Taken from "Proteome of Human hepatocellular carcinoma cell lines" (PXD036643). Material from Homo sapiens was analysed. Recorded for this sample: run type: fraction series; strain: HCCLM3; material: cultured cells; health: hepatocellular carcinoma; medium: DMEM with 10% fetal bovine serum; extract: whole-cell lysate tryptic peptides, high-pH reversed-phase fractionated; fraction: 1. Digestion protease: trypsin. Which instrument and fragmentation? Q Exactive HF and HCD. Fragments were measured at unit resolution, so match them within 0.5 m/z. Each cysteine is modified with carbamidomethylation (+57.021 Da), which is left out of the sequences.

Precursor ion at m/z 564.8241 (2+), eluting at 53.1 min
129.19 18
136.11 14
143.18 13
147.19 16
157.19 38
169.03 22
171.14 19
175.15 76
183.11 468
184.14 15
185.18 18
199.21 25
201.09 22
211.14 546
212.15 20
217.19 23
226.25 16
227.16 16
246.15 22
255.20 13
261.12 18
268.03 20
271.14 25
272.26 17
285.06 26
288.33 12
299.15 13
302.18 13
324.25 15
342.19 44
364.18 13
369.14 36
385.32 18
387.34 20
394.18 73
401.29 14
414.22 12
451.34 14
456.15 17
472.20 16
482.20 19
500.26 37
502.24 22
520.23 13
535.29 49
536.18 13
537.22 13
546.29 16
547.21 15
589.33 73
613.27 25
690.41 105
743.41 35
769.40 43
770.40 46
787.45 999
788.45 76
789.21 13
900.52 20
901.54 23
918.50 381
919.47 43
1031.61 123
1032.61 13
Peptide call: PLMPTSTILR
Confidence: near certain
PTMs: none | Chemical formula: C50H89N13O14S | Precursor error: -3.2 ppm | Intensity explained: 79% | Protein match: E3 ubiquitin-protein ligase HUWE1 (HUWE1, Q7Z6Z7) | Protein positions: 2064-2073 | Protein's organism: Homo sapiens
Annotation: 175.15 is y1 | 502.24 is y4 | 589.33 is y5 | 690.41 is y6 | 787.45 is y7 | 394.18 is y7^2 | 918.50 is y8 | 1031.61 is y9 | 211.14 is b2 | 342.19 is b3 | 157.19 is y1-H2O | 271.14 is y2-NH3 | 769.40 is y7-H2O | 770.40 is y7-NH3 | 901.54 is y8-NH3 | 183.11 is a2 | 788.45 is y7+i | 919.47 is y8+i | 1032.61 is y9+i